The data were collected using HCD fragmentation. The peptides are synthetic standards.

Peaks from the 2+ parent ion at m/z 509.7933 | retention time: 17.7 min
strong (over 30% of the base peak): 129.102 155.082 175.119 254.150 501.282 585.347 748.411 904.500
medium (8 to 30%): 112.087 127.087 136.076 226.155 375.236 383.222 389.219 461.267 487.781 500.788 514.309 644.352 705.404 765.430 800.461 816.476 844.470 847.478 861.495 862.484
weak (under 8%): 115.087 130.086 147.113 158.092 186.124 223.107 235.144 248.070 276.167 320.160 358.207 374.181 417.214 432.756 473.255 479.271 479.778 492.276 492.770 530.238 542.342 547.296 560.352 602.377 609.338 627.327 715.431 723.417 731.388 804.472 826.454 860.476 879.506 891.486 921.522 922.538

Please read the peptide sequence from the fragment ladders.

The precursor's neutral mass is 1017.572 Da, given m/z 509.7933 and charge 2+.

y series from the C-terminal end, starting value H2O + H+ (19.018):
y1 175.119: +156.101 = R
y2 276.167: +101.048 = T
y3 375.236: +99.069 = V
y5 602.377: +227.141 = possibly A + R, or L/I + N, or Q + V (order not shown)
y6 765.430: +163.053 = Y
y(n) 921.522: +156.092 = possibly R, or G + V (order not shown)
Whole peptide (MH+) minus the last y ion: 97.06 = P

From the N-terminus, the b series, with one proton (1.007) as its origin:
b2 155.082: +154.075 = possibly G + P (order not shown)
b3 254.150: +99.068 = V
b4 417.214: +163.064 = Y
b6 644.352: +227.138 = possibly A + R, or L/I + N, or Q + V (order not shown)
b8 844.470: +200.118 = possibly L/I + S, or T + V (order not shown)
Beyond the last b ion, up to the whole peptide (MH+, less water): 156.10 = R

Across the two ladders, b 155.082 to the complement of y 921.522: 57.02 = G

Combined: PGVY<227.138>VTR. These steps give only the mass of each gap.

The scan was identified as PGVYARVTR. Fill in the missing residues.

227.138 Da is AR, whose residues add up to 227.138.
Its calculated mass is 1017.572 Da, and the precursor gives 1017.572.

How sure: confident
Identified fragments: 112.087 [immonium R-NH3] | 127.087 [a2] | 136.076 [immonium Y] | 155.082 [b2] | 158.092 [y1-NH3] | 175.119 [y1] | 226.155 [a3] | 254.150 [b3] | 276.167 [y2] | 320.160 [internal GVY] | 358.207 [y3-NH3] | 375.236 [y3] | 383.222 [y6^2+] | 389.219 [a4] | 417.214 [b4] | 432.756 [y7^2+] | 461.267 [y8^2+] | 500.788 [prec-H2O^2+] | 501.282 [prec-NH3^2+] | 514.309 [y4-NH3] | 585.347 [y5-NH3] | 602.377 [y5] | 627.327 [b6-NH3] | 644.352 [b6] | 748.411 [y6-NH3] | 765.430 [y6] | 816.476 [a8] | 826.454 [b8-H2O] | 844.470 [b8] | 847.478 [y7-NH3] | 904.500 [y8-NH3] | 921.522 [y8]